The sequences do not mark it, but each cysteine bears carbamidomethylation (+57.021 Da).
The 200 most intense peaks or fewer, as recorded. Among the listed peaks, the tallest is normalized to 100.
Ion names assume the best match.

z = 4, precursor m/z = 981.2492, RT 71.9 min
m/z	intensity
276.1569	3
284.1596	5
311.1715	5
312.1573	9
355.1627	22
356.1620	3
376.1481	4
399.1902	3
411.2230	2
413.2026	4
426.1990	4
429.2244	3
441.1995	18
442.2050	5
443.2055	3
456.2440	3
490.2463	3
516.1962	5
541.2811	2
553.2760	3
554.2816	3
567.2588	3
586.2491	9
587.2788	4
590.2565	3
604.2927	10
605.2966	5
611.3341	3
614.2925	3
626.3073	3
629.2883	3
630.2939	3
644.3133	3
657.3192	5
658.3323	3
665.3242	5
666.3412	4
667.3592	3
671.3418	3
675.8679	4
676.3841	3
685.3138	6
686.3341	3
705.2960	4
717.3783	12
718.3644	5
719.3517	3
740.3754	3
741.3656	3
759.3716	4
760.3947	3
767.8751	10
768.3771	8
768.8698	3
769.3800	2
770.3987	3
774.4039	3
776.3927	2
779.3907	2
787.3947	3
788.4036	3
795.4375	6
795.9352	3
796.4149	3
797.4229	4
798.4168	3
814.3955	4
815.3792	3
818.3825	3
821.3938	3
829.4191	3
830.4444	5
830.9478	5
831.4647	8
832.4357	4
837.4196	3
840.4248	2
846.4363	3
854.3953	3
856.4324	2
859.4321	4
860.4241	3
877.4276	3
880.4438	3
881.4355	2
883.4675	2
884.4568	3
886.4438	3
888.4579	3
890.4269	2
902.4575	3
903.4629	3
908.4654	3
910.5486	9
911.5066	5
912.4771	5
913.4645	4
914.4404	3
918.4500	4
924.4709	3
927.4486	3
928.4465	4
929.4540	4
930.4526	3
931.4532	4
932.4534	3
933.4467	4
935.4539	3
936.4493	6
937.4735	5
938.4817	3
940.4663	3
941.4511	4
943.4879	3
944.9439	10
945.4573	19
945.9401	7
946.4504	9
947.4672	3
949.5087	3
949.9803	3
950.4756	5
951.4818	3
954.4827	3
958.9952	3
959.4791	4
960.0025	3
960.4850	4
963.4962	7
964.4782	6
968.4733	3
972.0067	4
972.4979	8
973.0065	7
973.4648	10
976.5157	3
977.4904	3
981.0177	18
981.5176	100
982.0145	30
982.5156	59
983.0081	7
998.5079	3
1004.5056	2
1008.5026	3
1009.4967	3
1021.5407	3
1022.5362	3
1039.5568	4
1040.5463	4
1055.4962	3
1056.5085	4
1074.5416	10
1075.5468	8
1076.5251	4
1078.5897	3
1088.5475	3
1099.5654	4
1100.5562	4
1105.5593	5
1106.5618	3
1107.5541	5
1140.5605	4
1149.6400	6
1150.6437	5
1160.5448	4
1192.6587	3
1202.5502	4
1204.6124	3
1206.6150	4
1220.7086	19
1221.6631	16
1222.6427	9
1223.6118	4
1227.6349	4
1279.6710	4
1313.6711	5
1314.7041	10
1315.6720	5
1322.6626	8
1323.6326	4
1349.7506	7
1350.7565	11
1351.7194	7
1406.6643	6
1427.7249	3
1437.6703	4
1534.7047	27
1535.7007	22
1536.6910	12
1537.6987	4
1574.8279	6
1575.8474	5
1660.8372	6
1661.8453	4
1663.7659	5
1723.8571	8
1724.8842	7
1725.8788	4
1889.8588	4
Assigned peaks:
276.1569,y2
311.1715,internal PAAA
312.1573,internal PDV
355.1627,internal PQE
376.1481,internal YPD
426.1990,internal APQE
441.1995,internal PDVE
442.2050,internal PDVE+i
443.2055,internal PDVE+2i
456.2440,internal DIIN
490.2463,y4
586.2491,b5
587.2788,y5-NH3
604.2927,y5
605.2966,y5+i
657.3192,a6
685.3138,b6
717.3783,y6
719.3517,y12²⁺
740.3754,b13-H2O²⁺
767.8751,y13²⁺
768.3771,y13²⁺+i
830.4444,y7
902.4575,b16-NH3²⁺
928.4465,y8-NH3
929.4540,y8-NH3+i
930.4526,y8-NH3+2i
936.4493,y16-NH3²⁺
944.9439,y16²⁺
1004.5056,y27³⁺
1056.5085,y9-H2O
1074.5416,y9
1075.5468,y9+i
1204.6124,y22-NH3²⁺
1322.6626,y11
1437.6703,y12
1534.7047,y13
1535.7007,y13+i
1536.6910,y13+2i
1537.6987,y13+3i
1663.7659,y14
Peptide: (-17.03)-QVYPDVEPGYLRPLIPAAAPQEPDTFEDIINDVEK, probability 90%
Modifications: cyclisation to pyroglutamate on the N-terminus
Theoretical neutral mass: 3920.9360 Da
Mass error: +8.1 ppm
Share of listed intensity explained: 26%
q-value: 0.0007
Source protein: Aromatic-L-amino-acid decarboxylase (DDC, P20711)
Residues the ladder does not order: Q1-D5, E7-P8, G9-A19, P20-Q21, T25-F26, E27-D28, D32-V33, E34-K35

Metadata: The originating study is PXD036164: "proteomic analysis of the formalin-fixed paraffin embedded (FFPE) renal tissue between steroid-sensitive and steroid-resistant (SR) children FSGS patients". The sample was prepared from Homo sapiens. Pediatric focal segmental glomerulosclerosis patients were compared by steroid response to find proteins and pathways linked to steroid resistance. Formalin-fixed paraffin-embedded renal biopsies from steroid-sensitive and steroid-resistant patients were profiled by label-free LC-MS/MS proteomics. Sample conditions: material: kidney biopsy, formalin-fixed paraffin-embedded; clinical group: focal segmental glomerulosclerosis (children). Proteins were cut into peptides with trypsin. Setup: Q Exactive HF, HCD.